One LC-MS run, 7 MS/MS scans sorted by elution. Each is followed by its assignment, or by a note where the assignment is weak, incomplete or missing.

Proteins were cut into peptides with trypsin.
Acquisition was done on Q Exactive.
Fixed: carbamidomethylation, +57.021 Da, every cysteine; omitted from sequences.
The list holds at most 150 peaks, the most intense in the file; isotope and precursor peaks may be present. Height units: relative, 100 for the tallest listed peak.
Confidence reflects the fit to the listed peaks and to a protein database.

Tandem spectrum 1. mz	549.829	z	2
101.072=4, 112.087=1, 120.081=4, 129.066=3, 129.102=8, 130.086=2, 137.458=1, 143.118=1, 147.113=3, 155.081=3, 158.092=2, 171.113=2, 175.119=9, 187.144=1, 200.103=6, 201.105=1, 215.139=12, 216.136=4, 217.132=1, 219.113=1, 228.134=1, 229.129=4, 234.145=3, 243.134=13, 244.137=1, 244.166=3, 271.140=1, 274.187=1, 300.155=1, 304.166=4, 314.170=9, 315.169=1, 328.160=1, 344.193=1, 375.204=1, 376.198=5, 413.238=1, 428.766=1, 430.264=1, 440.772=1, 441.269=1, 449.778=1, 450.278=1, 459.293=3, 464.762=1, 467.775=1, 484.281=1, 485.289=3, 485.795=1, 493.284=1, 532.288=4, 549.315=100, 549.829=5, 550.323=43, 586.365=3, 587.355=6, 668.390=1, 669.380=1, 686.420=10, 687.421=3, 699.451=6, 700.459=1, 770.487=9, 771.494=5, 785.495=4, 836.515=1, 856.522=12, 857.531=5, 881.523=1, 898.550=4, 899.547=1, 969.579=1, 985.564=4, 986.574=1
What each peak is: y1 +K at 147.113 | y2 +P at 244.166 | y4 +SK at 459.293 | y5 +Q at 587.355 | y6 +V at 686.420 | y7 +V at 785.495 | y8 +A at 856.522 | y8(2+) at 428.766 | y9 +E at 985.564 | y9(2+) at 493.284 | b2 +IE at 243.134 | b3 +A at 314.170 | b4 +V at 413.238 | y1-H2O at 129.102 | y1-NH3 at 130.086 | y9-H2O(2+) at 484.281 | b9-H2O(2+) at 467.775 | a2 at 215.139 | prec(2+) at 549.829 | internal AV-CO at 143.118 | internal AV at 171.113 | internal SK at 216.136 | internal VQ at 228.134 | internal EAV at 300.155 | internal QSK at 344.193 | imm(Q) at 101.072 | b2 M+1 at 244.137 | y6 M+1 at 687.421 | y8 M+1 at 857.531 | y9 M+1 at 986.574
Call: IEAVVQSKPK
Estimated confidence: confident
Alternatives: none in contention

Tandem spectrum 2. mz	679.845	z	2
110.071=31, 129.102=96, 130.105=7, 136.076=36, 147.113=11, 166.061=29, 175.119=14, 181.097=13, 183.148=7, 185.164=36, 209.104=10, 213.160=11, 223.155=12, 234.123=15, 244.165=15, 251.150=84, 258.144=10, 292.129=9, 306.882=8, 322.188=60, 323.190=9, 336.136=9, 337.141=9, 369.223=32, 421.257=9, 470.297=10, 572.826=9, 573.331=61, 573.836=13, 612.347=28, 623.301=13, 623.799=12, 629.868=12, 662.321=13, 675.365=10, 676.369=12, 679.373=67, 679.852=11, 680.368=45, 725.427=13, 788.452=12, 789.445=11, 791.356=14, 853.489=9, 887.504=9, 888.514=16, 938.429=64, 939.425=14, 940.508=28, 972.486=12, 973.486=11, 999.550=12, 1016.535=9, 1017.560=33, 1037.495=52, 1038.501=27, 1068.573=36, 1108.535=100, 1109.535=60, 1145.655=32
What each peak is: y1 +R at 175.119 | y7 at 662.321 | y8 +E at 791.356 | y9 +F at 938.429 | y10 +V at 1037.495 | y11 +A at 1108.535 | y12(2+) +H at 623.301 | b2 +LH at 251.150 | b3 +A at 322.188 | b4 +V at 421.257 | a2 at 223.155 | imm(H) at 110.071 | b3 M+1 at 323.190 | y12(2+) M+1 at 623.799 | y9 M+1 at 939.425 | y10 M+1 at 1038.501 | y11 M+1 at 1109.535
Call: LHAVFEQSGASGR
Estimated confidence: confident
Alternatives: none in contention

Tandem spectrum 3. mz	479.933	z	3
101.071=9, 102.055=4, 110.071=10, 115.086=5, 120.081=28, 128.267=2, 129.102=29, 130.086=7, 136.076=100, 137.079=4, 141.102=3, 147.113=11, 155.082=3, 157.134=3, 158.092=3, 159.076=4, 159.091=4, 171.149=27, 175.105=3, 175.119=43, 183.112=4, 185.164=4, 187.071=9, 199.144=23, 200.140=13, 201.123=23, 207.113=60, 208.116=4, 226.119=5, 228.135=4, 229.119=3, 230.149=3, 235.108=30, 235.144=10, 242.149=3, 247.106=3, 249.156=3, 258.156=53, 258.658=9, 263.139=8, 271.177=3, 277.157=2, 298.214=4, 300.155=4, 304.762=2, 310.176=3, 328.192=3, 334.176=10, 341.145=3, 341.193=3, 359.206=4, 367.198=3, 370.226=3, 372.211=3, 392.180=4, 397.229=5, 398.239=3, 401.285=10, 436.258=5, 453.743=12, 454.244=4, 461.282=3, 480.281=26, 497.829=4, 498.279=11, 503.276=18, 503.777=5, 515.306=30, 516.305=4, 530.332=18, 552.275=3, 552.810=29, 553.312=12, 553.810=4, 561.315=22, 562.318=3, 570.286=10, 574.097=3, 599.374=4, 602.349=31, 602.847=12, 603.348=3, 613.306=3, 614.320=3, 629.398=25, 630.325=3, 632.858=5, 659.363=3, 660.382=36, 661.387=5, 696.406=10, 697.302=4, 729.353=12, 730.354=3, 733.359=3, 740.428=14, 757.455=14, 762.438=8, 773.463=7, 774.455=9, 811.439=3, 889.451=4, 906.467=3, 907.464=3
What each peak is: nothing assigned
Call: unidentified

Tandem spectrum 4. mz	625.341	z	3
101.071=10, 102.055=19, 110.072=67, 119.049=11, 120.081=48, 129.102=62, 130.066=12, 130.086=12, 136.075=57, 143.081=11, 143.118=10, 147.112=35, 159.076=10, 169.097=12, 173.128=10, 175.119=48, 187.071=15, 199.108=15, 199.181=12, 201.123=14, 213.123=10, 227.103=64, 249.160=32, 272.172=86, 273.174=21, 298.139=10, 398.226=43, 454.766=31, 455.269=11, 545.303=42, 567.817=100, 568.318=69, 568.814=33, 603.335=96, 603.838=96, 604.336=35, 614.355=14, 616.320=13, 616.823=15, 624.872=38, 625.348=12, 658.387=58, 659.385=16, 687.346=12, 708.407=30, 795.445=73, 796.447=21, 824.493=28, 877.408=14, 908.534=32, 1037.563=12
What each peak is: nothing assigned
Call: none found

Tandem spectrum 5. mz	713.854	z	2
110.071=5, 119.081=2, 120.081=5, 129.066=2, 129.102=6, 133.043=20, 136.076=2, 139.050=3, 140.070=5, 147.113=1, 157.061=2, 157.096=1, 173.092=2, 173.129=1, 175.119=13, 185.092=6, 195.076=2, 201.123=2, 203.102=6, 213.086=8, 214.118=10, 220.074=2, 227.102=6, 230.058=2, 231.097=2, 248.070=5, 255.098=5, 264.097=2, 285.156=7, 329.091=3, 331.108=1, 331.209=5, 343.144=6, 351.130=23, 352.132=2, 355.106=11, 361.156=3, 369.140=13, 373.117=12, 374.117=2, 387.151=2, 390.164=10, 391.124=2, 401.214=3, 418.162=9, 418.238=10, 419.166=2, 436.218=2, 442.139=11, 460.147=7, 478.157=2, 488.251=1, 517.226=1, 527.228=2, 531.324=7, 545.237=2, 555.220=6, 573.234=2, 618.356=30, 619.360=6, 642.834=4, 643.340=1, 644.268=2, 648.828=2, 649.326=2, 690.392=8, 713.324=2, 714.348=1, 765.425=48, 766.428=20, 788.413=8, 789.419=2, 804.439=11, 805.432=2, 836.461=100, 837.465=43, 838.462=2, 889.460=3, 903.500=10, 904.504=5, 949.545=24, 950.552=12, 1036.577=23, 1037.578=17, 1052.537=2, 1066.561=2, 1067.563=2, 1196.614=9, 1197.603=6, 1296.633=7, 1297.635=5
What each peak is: nothing assigned
Call: not identified

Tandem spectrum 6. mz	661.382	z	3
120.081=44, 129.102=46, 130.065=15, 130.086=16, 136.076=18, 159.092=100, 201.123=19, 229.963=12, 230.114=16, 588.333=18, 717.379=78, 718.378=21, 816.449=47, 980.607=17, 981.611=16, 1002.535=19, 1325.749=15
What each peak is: y5 at 588.333 | y6 +E at 717.379 | y7 +V at 816.449 | y8 +W at 1002.535 | y11 +PLI at 1325.749 | b2 +LS at 201.123 | b9 at 980.607 | y1-H2O at 129.102 | y1-NH3 at 130.086 | internal TQ at 230.114 | imm(W) at 159.092 | y6 M+1 at 718.378 | b9 M+1 at 981.611
Call: LSTQVKPLIWVEAQIEK
Estimated confidence: fairly confident
Alternatives: none in contention

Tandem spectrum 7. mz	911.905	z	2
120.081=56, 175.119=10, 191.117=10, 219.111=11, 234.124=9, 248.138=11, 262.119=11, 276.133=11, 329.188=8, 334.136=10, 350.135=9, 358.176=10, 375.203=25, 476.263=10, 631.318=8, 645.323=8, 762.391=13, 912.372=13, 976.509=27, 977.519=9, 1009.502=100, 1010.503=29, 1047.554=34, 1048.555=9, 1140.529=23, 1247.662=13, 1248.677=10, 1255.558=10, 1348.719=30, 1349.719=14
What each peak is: y9 at 1009.502 | y10 +M at 1140.529 | y11 +D at 1255.558 | b2 +FA at 219.111 | b3 +D at 334.136 | a2 at 191.117 | internal PGFTLE at 645.323 | imm(F) at 120.081 | y9 M+1 at 1010.503
Call: FADSFDMPGFTLESMK
Estimated confidence: fairly confident
Alternatives: none in contention